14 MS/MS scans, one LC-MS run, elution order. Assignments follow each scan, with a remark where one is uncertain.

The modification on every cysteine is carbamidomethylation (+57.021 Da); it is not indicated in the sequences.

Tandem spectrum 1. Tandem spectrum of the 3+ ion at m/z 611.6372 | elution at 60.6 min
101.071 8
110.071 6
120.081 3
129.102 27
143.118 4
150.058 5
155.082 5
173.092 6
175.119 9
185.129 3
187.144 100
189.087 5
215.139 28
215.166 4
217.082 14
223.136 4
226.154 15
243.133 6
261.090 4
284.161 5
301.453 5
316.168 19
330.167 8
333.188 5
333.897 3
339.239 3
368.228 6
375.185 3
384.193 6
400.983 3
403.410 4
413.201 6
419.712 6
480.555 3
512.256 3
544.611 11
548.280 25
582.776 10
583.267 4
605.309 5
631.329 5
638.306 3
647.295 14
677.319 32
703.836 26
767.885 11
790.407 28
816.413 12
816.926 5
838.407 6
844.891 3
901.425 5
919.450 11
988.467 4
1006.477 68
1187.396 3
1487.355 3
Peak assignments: 173.092: a2, 175.119: y1, 223.136: y3(2+), 316.168: y5(2+), 544.611: y14(3+), 582.776: y10(2+), 631.329: y5, 647.295: y11(2+), 703.836: y12(2+), 767.885: y13(2+), 816.413: y14(2+)
Likeliest peptide: EAPKIEMSSLDGENRR picked at isotope +1 (99%)
Modifications: none
Intensity explained: 20%
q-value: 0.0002

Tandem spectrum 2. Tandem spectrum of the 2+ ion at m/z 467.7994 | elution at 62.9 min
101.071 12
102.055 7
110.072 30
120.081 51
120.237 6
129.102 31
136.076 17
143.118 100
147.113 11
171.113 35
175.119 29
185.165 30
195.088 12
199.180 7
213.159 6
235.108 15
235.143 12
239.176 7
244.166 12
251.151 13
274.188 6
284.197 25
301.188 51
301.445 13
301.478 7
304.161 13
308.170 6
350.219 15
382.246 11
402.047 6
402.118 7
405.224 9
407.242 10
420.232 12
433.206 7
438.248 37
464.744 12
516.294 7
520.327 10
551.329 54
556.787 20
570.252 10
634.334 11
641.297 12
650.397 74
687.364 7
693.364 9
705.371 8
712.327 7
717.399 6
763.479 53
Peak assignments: 110.072: imm(H), 129.102: y1-18, 143.118: a2, 147.113: y1, 171.113: b2, 185.165: int. LV-28, 195.088: int. HG, 213.159: int. LV, 244.166: y2, 251.151: int. LH, 284.197: b3, 301.188: y3, 308.170: int. LHG, 350.219: int. VLH, 382.246: y7(2+), 405.224: int. LHGP, 407.242: int. VLHG, 438.248: y4, 551.329: y5, 650.397: y6, 763.479: y7
Likeliest peptide: GLLVLHGPK picked at isotope +1 (99%)
Modifications: none
Intensity explained: 64%
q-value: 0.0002

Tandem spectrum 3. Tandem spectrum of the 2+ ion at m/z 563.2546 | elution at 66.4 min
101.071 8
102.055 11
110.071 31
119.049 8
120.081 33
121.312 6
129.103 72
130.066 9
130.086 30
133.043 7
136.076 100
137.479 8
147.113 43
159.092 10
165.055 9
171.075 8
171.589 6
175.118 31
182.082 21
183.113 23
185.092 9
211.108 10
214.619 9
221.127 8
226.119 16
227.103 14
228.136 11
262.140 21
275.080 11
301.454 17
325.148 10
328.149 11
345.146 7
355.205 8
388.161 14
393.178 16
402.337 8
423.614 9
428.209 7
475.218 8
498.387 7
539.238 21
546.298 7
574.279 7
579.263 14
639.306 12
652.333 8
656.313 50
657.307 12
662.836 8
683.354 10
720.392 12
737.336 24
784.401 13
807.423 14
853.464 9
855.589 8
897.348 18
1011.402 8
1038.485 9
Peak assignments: 129.103: y1-18, 130.086: y1-17, 133.043: imm(C(cam)), 147.113: y1, 159.092: imm(W), 211.108: b2-17, 228.136: b2, 262.140: y2, 388.161: b3, 393.178: y3, 579.263: y4, 737.336: y6, 897.348: y7, 1011.402: y8
Likeliest peptide: LNCGTWMDK picked at isotope +1 (90%)
Modifications: only the fixed ones
Intensity explained: 31%
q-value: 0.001

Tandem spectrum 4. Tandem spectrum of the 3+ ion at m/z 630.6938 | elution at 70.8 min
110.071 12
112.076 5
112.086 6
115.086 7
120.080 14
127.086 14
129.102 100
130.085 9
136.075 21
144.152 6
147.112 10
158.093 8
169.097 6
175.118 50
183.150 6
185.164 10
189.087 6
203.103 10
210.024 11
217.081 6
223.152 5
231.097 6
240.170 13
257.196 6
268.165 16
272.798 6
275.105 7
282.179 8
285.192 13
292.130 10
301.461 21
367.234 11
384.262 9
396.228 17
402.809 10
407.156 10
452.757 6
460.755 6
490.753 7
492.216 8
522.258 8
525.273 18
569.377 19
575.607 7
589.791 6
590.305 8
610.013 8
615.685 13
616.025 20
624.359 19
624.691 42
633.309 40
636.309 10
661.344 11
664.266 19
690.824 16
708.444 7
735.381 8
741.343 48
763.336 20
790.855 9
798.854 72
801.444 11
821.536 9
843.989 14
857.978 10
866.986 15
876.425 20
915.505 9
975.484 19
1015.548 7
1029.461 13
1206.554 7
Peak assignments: 112.086: imm(R-17), 136.075: imm(Y), 158.093: y1-17, 175.118: y1, 282.179: int. PIA, 285.192: y5(2+), 490.753: b10(2+), 522.258: b4, 569.377: y5, 624.359: p-18(3+), 624.691: p-17(3+), 636.309: b6, 708.444: y6-17, 735.381: b7, 801.444: b16(2+), 821.536: y7-17, 857.978: b17(2+), 866.986: y17(2+)
Likeliest peptide: RTTYGGVSGTAIRPIALR picked at isotope +1 (90%)
Modifications: none
Intensity explained: 25%
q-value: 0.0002

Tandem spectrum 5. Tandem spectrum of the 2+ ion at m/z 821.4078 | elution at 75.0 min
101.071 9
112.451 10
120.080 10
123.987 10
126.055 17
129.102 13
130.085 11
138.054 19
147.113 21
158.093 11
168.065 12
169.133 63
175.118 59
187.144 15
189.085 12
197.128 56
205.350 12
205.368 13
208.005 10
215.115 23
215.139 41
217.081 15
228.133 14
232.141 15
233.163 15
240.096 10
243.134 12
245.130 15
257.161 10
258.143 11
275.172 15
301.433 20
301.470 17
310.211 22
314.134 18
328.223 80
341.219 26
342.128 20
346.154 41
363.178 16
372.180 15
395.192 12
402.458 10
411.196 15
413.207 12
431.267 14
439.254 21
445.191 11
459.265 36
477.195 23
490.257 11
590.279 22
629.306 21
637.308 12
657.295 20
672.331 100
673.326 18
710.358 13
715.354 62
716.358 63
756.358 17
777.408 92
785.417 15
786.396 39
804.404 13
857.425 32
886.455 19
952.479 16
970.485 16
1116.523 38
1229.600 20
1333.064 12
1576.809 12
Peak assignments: 101.071: imm(Q), 129.102: y1-18, 130.085: y1-17, 147.113: y1, 189.085: a2, 217.081: b2, 257.161: y2-18, 258.143: y2-17, 275.172: y2, 314.134: b3, 395.192: b4-18, 413.207: b4, 637.308: b6-18, 715.354: y6, 716.358: y6 isotope, 786.396: y7, 857.425: y8
Likeliest peptide: SEPVLEEAAPEDVQK picked at isotope +1 (99%)
Modifications: none
Intensity explained: 22%
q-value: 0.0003

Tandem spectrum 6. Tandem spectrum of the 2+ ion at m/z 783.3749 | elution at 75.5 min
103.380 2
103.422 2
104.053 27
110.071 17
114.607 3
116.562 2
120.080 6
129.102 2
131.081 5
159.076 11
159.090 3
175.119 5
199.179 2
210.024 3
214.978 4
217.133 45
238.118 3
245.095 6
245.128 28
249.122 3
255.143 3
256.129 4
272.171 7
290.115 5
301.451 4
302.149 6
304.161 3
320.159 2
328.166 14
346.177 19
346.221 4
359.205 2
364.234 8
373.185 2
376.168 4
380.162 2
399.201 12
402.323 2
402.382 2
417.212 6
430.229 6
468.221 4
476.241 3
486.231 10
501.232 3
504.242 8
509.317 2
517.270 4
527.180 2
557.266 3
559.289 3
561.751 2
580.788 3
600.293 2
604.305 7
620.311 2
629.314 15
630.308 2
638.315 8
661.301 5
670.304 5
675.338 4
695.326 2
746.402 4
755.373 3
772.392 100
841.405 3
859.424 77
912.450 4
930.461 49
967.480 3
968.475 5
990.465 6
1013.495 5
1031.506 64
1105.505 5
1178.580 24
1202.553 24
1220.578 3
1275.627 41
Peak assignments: 104.053: imm(M), 120.080: imm(F), 131.081: a2, 159.076: b2, 175.119: y1, 217.133: int. PF-28, 238.118: int. ASP-18, 245.128: int. PF, 249.122: int. FT, 255.143: y2-17, 256.129: int. ASP, 272.171: y2, 290.115: b3, 302.149: int. FTA-18, 320.159: int. FTA, 328.166: int. PFT-18, 346.177: int. PFT, 359.205: y3, 376.168: int. MPF, 417.212: int. PFTA, 501.232: int. PASSAS, 504.242: int. PFTAS, 517.270: y5, 580.788: y12-18(2+), 604.305: y6, 629.314: y13-18(2+), 638.315: y13(2+), 675.338: y7, 695.326: y14-17(2+), 755.373: y8-17, 772.392: y8, 841.405: y9-18, 859.424: y9, 912.450: y10-18, 930.461: y10, 1013.495: y11-18, 1031.506: y11, 1178.580: y12, 1275.627: y13
Likeliest peptide: SAMPFTASPASSASPR picked at isotope +1 (99%)
Modifications: none
Intensity explained: 77%
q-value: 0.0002

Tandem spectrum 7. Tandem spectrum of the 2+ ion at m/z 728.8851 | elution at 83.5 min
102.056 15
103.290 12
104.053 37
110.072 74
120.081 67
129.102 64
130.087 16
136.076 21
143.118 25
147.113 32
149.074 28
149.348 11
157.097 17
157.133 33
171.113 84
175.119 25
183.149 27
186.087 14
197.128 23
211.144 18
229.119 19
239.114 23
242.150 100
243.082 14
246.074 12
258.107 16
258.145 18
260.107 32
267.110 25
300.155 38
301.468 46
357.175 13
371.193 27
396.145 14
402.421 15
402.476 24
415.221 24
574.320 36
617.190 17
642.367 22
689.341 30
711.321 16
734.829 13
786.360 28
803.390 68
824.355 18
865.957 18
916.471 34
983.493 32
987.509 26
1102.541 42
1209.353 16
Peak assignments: 102.056: imm(E), 129.102: y1-18, 130.087: y1-17, 143.118: a2, 147.113: y1, 171.113: b2, 242.150: b3, 258.145: y2-17, 300.155: int. AID, 371.193: int. ELQ, 574.320: y5, 689.341: y6, 786.360: y7-17, 803.390: y7, 916.471: y8, 987.509: y9, 1102.541: y10
Likeliest peptide: VAAIDALNN(deam)GELQK (98%)
Modifications: deamidation on N9
Intensity explained: 45%
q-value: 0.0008

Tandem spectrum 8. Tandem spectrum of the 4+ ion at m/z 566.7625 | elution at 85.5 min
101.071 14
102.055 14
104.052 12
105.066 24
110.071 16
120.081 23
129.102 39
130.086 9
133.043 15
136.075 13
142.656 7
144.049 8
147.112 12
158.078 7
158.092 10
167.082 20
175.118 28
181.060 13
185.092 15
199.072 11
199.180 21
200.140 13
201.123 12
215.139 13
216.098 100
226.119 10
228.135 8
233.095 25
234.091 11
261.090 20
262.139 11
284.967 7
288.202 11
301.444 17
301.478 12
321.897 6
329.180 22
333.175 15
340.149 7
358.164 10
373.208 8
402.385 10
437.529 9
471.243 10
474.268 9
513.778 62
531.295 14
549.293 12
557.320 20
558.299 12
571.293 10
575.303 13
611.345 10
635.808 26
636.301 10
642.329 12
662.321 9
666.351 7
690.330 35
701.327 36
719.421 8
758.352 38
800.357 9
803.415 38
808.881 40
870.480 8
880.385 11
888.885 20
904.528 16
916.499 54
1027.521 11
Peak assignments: 101.071: imm(Q), 102.055: a1, 104.052: imm(M), 110.071: imm(H), 133.043: imm(C(cam)), 158.092: y1-17, 175.118: y1, 233.095: a2, 261.090: b2, 513.778: y8(2+), 571.293: y9(2+), 635.808: y10(2+), 642.329: y5, 701.327: y11(2+), 758.352: y12(2+), 800.357: y13-17(2+), 808.881: y13(2+), 880.385: y14-17(2+), 888.885: y14(2+)
Likeliest peptide: EMLICTNMEDLRDQTHTR picked at isotope +1 (99%)
Modifications: only the fixed ones
Intensity explained: 34%
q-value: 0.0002

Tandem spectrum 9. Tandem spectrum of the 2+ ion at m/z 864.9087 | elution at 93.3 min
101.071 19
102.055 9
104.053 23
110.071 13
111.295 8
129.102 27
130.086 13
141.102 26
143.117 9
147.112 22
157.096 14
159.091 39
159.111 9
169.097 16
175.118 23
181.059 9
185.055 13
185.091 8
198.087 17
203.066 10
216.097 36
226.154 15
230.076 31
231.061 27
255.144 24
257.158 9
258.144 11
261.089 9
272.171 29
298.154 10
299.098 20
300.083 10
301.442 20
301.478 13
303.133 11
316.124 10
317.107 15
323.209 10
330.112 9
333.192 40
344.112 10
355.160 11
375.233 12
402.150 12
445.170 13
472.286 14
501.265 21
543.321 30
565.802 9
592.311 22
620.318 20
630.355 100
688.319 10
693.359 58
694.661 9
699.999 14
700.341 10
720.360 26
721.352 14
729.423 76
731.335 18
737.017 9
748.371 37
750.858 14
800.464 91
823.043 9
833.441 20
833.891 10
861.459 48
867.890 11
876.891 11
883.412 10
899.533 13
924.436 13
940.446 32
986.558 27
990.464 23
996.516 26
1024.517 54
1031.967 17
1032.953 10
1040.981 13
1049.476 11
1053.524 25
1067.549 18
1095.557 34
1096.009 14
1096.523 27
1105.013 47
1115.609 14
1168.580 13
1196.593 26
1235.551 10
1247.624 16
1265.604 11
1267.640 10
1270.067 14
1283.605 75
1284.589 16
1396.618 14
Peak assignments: 101.071: imm(Q), 104.053: imm(M), 129.102: y1-18, 130.086: y1-17, 147.112: y1, 230.076: b2, 299.098: b3-18, 300.083: b3-17, 317.107: b3, 445.170: b4, 592.311: y5, 720.360: y6, 833.441: y7, 996.516: y8, 1067.549: y9, 1168.580: y10, 1265.604: y11-17
Likeliest peptide: DNSQNTAYLQMNSLK picked at isotope +2 (70%); alternatively DNSQN(deam)TAYLQMNSLK picked at isotope +1 (20%)

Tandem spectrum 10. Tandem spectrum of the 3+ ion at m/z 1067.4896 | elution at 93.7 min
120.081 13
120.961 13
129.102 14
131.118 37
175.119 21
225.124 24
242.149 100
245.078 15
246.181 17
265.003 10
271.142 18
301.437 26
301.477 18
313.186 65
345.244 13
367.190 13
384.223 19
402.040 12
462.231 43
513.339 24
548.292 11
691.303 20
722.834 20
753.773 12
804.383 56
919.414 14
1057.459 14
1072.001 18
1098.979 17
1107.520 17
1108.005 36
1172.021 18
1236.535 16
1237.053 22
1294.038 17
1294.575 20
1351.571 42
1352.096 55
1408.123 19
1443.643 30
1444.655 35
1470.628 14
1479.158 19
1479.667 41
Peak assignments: 175.119: y1, 225.124: b2-17, 242.149: b2, 245.078: int. DE, 313.186: b3, 367.190: b4-17, 384.223: b4, 462.231: y4, 691.303: y7, 722.834: y15(2+), 804.383: y8, 919.414: y9, 1072.001: y22(2+), 1098.979: y23-17(2+), 1107.520: y23(2+), 1172.021: y24(2+), 1236.535: y25(2+), 1351.571: y27(2+), 1408.123: y28(2+), 1443.643: y29(2+), 1444.655: y15, 1470.628: y30-17(2+), 1479.158: y30(2+), 1479.667: y30(2+) isotope
Likeliest peptide: LQAALDDEEAGGRPAMEPGNGSLDLGGDSAER picked at isotope +2 (90%)
Modifications: none
Intensity explained: 63%
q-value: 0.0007

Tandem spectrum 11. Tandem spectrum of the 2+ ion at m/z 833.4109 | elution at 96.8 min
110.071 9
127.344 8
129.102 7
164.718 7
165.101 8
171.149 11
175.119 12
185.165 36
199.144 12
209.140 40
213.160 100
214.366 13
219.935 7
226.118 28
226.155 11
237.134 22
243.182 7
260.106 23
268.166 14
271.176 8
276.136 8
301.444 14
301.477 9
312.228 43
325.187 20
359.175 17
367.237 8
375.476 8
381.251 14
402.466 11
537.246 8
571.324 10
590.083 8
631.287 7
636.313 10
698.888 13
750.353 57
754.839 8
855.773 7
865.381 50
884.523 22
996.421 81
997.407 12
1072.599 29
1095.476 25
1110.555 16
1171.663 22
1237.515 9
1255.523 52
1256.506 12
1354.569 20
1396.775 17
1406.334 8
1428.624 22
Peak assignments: 171.149: int. VV-28, 175.119: y1, 185.165: a2, 199.144: int. VV, 213.160: b2, 260.106: int. VC, 312.228: b3, 359.175: int. VVC, 537.246: y4, 571.324: b5, 636.313: y5, 750.353: y6, 865.381: y7, 996.421: y8, 1095.476: y9, 1237.515: y10-18, 1255.523: y10
Likeliest peptide: LVVVCVMN(deam)NVTCTR (95%)
Modifications: deamidation on N8
Intensity explained: 52%
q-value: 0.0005

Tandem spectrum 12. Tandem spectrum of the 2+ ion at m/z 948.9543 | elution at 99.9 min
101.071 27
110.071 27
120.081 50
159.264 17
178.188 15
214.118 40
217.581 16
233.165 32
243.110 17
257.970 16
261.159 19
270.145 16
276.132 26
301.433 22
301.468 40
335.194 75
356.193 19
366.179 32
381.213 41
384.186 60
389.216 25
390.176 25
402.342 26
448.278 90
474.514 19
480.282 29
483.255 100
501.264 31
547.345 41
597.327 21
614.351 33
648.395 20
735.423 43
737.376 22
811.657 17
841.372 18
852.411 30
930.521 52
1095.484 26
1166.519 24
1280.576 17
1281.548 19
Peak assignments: 101.071: imm(Q), 120.081: imm(F), 233.165: a2, 261.159: b2, 356.193: int. QNL, 381.213: y3, 389.216: b3, 390.176: int. FQN, 480.282: y4, 737.376: y6, 852.411: y7, 1095.484: y9, 1166.519: y10, 1281.548: y11
Likeliest peptide: IFQNLDAN(deam)QDEQVSFK (85%); alternatively IFQNLDANQ(deam)DEQVSFK (15%)
Modifications: deamidation on N8
Intensity explained: 29%
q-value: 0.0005

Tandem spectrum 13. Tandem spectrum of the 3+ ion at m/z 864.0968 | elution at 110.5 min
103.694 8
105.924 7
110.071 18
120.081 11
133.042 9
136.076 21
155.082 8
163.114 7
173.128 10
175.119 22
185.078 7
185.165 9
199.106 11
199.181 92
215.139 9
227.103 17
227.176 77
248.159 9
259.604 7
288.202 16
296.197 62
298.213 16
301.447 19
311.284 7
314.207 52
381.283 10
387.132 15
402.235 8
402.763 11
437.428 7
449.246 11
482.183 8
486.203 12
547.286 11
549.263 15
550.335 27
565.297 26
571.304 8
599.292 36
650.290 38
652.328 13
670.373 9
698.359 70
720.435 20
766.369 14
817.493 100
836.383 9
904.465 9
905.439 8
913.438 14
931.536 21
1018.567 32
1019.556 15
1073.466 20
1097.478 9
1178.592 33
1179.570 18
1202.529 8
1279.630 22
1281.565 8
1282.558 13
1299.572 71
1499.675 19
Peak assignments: 110.071: imm(H), 133.042: imm(C(cam)), 136.076: imm(Y), 175.119: y1, 288.202: y2, 486.203: b4, 550.335: y4, 599.292: b5, 698.359: b6, 720.435: y6, 817.493: y7, 931.536: y8, 1018.567: y9, 1178.592: y10, 1279.630: y11
Likeliest peptide: YNAHLVPEDGTLTCSNPGIYVLR picked at isotope +1 (99%)
Modifications: only the fixed ones
Intensity explained: 35%
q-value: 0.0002

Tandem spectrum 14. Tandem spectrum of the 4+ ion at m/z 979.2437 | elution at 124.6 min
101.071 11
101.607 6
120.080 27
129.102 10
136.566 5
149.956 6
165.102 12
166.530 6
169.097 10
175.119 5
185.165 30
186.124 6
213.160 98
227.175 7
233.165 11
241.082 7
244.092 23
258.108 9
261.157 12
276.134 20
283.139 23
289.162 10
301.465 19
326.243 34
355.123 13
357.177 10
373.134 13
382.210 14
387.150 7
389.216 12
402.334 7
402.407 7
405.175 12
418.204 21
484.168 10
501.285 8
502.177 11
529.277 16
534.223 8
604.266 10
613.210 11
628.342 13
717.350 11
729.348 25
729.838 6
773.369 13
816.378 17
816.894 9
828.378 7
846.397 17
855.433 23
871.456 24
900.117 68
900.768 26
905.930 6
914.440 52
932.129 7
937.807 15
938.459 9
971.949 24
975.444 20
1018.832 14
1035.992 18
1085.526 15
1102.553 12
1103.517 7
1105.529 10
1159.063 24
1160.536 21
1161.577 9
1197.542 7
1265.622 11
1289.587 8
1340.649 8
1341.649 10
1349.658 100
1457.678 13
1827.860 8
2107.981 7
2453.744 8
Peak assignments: 101.071: imm(Q), 120.080: imm(F), 169.097: int. PA, 175.119: y1, 185.165: a2, 186.124: int. GK, 213.160: b2, 227.175: int. LI, 233.165: int. IF-28, 244.092: int. EN, 258.108: int. QE, 261.157: int. IF, 276.134: int. FQ, 283.139: int. PAN, 289.162: y2, 326.243: b3, 355.123: int. EEN-18, 357.177: int. NEI, 373.134: int. EEN, 382.210: int. PANV, 387.150: int. QEE, 389.216: int. IFQ, 405.175: int. FQE, 418.204: y3, 502.177: int. EENE, 529.277: int. PANVF, 604.266: y5, 628.342: int. PANVFV, 717.350: y6, 729.348: y13(2+), 816.378: y15(2+), 828.378: y7-18, 846.397: y7, 900.117: y25(3+), 905.930: y17-17(2+), 914.440: y17(2+), 937.807: y26(3+), 971.949: y18(2+), 975.444: y8, 1018.832: y28(3+), 1035.992: y19(2+), 1085.526: y20(2+), 1102.553: b9, 1103.517: y9, 1159.063: y21(2+), 1160.536: y10, 1265.622: y23(2+), 1289.587: y11, 1340.649: y25-18(2+), 1349.658: y25(2+), 1457.678: y13, 1827.860: y17
Likeliest peptide: VLIFQEENEIPANVFVKDPVSSPAEGKEELADENR picked at isotope +1 (98%)
Modifications: none
Intensity explained: 78%
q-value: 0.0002

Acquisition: The sample under study is from Sus scrofa domesticus. Proteins were proteolysed with trypsin. The spectra come from Q Exactive HF, and fragmentation was by HCD.